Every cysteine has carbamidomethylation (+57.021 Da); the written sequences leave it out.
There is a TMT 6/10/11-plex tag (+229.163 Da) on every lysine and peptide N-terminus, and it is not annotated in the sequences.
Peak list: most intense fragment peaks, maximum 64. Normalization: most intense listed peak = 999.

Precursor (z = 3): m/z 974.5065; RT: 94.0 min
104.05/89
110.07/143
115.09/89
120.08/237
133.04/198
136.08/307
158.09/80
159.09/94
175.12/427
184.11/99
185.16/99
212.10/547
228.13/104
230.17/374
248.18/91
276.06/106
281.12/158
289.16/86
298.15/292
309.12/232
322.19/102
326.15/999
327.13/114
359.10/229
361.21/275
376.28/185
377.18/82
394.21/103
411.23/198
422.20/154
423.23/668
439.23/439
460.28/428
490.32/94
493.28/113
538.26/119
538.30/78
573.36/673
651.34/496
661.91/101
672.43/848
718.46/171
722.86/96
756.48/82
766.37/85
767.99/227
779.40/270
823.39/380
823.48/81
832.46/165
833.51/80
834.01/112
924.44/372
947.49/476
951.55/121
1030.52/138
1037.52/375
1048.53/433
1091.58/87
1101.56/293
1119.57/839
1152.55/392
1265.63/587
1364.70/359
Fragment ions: M immonium at 104.05, F immonium at 120.08, C(cam) immonium at 133.04, y1-NH3+ at 158.09, y1+ at 175.12, internal-PN-CO at 184.11, internal-PN at 212.10, internal-NL at 228.13, intact tag at 230.17, internal-CD at 276.06, y2+ at 322.19, internal-PNN at 326.15, b1+ at 361.21, y3+ at 423.23, internal-PNNL at 439.23, b2+ at 460.28, y4+ at 538.26, internal-PNNLV at 538.30, b3+ at 573.36, y5+ at 651.34, b4+ at 672.43, y6+ at 766.37, y7+ at 823.39, b5+ at 832.46, y8+ at 924.44, b6+ at 947.49, b7-H2O+ at 1030.52, y9+ at 1037.52, b7+ at 1048.53, a8+ at 1091.58, b8-H2O+ at 1101.56, b8+ at 1119.57, y10+ at 1152.55, y11+ at 1265.63, y12+ at 1364.70
Putative peptide: MVLVCDTAPNNLVLDLTGDLDTFR
Confidence: almost certain, 99%
Lower-ranked matches: none found
Modified residues: only the fixed ones
Formula: C124[13C]4H210N31[15N]O41S2
Precursor error: +3.4 ppm
Share of listed intensity explained: 75%
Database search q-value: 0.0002
Source protein: Rho GDP-dissociation inhibitor 1 (ARHGDIA, A0A669ESU4)
Species: Oreochromis niloticus
Observed mass: 2920.498 Da

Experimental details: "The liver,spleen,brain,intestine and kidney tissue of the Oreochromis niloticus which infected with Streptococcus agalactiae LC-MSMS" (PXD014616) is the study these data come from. The sample under study is from Oreochromis niloticus niloticus. Sample details: fraction: 10. Digest: trypsin. Data were collected with HCD fragmentation on Q Exactive.